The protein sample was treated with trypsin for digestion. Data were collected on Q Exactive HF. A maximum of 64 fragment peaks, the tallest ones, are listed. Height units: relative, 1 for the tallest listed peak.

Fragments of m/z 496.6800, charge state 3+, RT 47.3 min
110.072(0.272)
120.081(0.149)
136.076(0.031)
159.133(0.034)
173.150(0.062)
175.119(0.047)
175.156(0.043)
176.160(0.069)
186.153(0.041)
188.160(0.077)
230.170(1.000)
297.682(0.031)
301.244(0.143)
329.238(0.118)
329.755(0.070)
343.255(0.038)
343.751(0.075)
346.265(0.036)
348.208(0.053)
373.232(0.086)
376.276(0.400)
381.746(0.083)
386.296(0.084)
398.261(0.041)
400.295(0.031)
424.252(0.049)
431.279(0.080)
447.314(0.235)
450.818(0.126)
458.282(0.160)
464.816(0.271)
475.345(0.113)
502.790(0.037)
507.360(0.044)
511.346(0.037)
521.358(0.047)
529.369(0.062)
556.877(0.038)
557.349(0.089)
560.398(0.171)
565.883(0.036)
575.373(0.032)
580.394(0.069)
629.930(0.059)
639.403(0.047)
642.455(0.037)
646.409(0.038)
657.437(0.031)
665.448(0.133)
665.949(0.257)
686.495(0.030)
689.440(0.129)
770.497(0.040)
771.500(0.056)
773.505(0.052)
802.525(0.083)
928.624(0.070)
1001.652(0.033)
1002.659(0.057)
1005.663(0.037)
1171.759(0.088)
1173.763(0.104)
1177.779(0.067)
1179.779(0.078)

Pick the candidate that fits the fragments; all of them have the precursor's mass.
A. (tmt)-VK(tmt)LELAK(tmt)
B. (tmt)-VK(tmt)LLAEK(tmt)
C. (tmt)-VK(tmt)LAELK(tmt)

Answer: A ((tmt)-VK(tmt)LELAK(tmt)). Counting the matched b and y ions gives 14 for A, 9 for B and 9 for C.

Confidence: secure, 99%
Fragment assignments: 230.170 whole tag, 301.244 a1, 329.238 b1, 343.751 b2(2+), 376.276 y1, 400.295 b3(2+), 447.314 y2, 464.816 b4(2+), 521.358 b5(2+), 556.877 b6(2+), 560.398 y3, 580.394 y6(2+), 686.495 b2, 689.440 y4, 802.525 y5, 928.624 b4